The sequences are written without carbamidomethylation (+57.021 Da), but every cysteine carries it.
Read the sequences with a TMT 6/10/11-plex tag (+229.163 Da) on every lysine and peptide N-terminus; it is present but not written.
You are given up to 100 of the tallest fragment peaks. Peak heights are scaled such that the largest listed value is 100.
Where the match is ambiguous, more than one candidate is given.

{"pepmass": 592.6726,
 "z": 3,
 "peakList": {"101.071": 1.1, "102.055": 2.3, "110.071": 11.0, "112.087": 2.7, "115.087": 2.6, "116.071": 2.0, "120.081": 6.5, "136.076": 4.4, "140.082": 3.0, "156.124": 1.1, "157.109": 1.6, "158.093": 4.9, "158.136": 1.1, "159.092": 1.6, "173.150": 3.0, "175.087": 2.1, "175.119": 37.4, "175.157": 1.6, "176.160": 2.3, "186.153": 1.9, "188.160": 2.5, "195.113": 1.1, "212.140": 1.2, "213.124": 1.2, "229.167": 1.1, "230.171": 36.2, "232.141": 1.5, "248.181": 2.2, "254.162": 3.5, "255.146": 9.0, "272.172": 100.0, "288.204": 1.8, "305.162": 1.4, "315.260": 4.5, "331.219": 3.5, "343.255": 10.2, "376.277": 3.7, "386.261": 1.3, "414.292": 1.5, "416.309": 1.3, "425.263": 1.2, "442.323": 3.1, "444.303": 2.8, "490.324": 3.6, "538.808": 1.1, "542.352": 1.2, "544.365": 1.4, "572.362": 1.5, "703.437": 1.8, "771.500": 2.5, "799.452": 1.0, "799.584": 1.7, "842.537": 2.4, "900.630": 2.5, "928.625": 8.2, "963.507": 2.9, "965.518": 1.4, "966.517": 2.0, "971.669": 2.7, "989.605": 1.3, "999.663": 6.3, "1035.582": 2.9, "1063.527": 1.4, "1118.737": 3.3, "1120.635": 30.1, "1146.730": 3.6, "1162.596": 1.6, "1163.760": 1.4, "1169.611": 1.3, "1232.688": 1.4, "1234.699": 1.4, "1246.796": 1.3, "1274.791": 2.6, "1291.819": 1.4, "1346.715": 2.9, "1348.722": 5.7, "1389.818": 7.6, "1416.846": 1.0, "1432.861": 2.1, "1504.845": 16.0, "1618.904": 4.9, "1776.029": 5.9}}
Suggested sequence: LVKEAFQDDPR, probability 0.99
Elemental formula: C74[13C]8H132N18[15N]2O23
Precursor error: -1.3 ppm
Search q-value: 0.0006
Source protein: Cullin-5 (CUL5, Q93034)
Taxon: Homo sapiens
Assigned peaks: 101.071 = imm(Q), 102.055 = imm(E), 112.087 = imm(R-NH3), 120.081 = imm(F), 157.109 = y1-H2O, 158.093 = y1-NH3, 175.119 = y1, 230.171 = intact tag, 254.162 = y2-H2O, 255.146 = y2-NH3, 272.172 = y2, 315.260 = a1, 343.255 = b1, 442.323 = b2, 799.584 = b3, 900.630 = a4, 928.625 = b4, 971.669 = a5, 999.663 = b5, 1118.737 = a6, 1146.730 = b6, 1246.796 = a7, 1274.791 = b7, 1389.818 = b8, 1504.845 = b9

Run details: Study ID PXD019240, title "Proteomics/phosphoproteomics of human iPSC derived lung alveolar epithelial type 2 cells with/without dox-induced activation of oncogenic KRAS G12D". Source organism: Homo sapiens. Sample details: strain: iPSC line with NKX2-1 GFP and SFTPC tdTomato reporters; material: iPSC-derived alveolar epithelial type 2 cells; genotype: doxycycline-inducible KRAS G12D in AAVS1; extract: whole proteome; tmt mix: doxycycline vs vehicle. For digestion, trypsin was used. The instrument in this experiment was Q Exactive HF-X. Charge deconvolution was applied to those fragments whose charge was readable.